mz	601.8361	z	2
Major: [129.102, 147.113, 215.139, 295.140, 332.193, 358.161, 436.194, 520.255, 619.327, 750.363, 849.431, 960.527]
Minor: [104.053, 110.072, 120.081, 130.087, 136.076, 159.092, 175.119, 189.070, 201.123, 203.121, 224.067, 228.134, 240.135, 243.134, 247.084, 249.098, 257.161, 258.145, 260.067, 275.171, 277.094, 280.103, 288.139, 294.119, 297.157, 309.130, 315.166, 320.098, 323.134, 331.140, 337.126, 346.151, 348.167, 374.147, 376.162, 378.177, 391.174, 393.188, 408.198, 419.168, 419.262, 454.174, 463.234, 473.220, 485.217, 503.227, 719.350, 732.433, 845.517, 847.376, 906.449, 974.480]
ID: LEDLIAEGSKK
Posterior probability: 0.90
Other possibilities: none
PTMs: none | Mass error: +1.9 ppm | Bonds covered: 5 of 10 | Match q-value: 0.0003 | Precursor neutral mass: 1201.658 Da | Order not fixed by the main ion series: L1-E2, I5-E7, G8-K10
Identified fragments:
m/z 129.102: y1-H2O
m/z 358.161: b3
m/z 147.113: y1
m/z 215.139: a2
m/z 732.433: y7
m/z 243.134: b2
m/z 130.087: y1-NH3
m/z 419.262: y4
m/z 845.517: y8

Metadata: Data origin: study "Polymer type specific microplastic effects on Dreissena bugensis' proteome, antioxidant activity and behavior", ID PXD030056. Derived from Dreissena rostriformis bugensis. Sample conditions: material: digestive gland. The enzyme used for digestion was trypsin. The mass spectrometer used for acquisition was Q Exactive HF-X.